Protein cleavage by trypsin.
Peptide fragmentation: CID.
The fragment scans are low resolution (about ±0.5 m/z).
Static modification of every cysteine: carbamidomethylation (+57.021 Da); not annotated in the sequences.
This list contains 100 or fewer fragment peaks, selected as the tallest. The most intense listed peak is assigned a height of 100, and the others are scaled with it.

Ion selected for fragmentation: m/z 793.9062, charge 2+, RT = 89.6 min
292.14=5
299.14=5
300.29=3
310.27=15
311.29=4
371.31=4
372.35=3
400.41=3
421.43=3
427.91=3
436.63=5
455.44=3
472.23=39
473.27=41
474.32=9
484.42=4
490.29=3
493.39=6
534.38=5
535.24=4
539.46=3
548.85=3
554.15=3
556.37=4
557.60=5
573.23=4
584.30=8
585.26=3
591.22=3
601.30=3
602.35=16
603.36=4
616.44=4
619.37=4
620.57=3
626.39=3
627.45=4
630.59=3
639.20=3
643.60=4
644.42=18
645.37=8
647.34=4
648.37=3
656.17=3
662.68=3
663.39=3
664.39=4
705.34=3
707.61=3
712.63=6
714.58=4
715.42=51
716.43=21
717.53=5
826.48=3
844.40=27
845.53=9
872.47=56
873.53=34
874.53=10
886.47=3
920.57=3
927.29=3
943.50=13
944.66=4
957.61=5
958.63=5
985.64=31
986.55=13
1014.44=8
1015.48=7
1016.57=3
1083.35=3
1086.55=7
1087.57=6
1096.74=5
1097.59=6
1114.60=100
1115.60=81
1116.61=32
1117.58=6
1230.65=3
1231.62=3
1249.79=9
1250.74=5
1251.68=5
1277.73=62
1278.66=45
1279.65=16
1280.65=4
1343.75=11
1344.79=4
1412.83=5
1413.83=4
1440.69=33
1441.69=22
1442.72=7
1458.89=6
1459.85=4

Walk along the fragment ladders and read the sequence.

Precursor at m/z 793.9062 and 2+, hence neutral mass 1585.798 Da.

y series, C-terminal end first, starting from the mass of water plus a proton (19.018):
y2 310.27: +291.25 = a gap (could be C(+57.02) + M, or K/Q + Y, in either order)
y3 473.27: +163.00 = Y
y4 602.35: +129.08 = E
y5 715.42: +113.07 = L/I
y6 844.40: +128.98 = E
y7 943.50: +99.10 = V
y9 1115.60: +172.10 = a gap (could be A + T, or D + G, in either order)
y10 1230.65: +115.05 = D
y11 1343.75: +113.10 = L/I
Final y -> MH+: 243.06 = a gap (could be D + K/Q, or E + N, or G + W, or R + S, in either order)

The b series is read from the N-terminus and starts from a proton (1.007):
b ion 472.23: +471.22 = an unassigned stretch
b ion 644.42: +172.19 = a gap (could be A + T, or D + G, in either order)
b ion 872.47: +228.05 = a gap (could be D + L/I, or E + V, or M + P, or N + N, in either order)
b ion 985.64: +113.17 = L/I
b ion 1114.60: +128.96 = E
b ion 1277.73: +163.13 = Y
b ion 1440.69: +162.96 = Y
Delta (MH+ - H2O - last b): 128.10 = K/Q

These steps get as far as [243.06]LD[172.19]VELEYY(K/Q), leaving the gaps open. L is written for L/I.

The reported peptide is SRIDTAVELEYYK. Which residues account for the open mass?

243.06: SR, 243.133 by calculation
172.19: TA, 172.085 by calculation
Whole peptide: calculated 1585.799 Da, measured 1585.798.

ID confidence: 99%
Fragment assignments:
  310.27 y2
  473.27 y3
  602.35 y4
  715.42 y5
  844.40 y6
  943.50 y7
  1115.60 y9
  1230.65 y10
  1343.75 y11
  472.23 b4
  644.42 b6
  872.47 b8
  985.64 b9
  1114.60 b10
  1277.73 b11
  1440.69 b12
  584.30 y4-H2O
  826.48 y6-H2O
  556.37 b5-NH3
  626.39 b6-H2O
  957.61 a9
  474.32 y3 13C
  603.36 y4 13C
  645.37 b6 13C
  716.43 y5 13C
  845.53 y6 13C
  873.53 b8 13C
  944.66 y7 13C
  986.55 b9 13C
  1116.61 y9 13C
  1278.66 b11 13C
  1344.79 y11 13C
  1441.69 b12 13C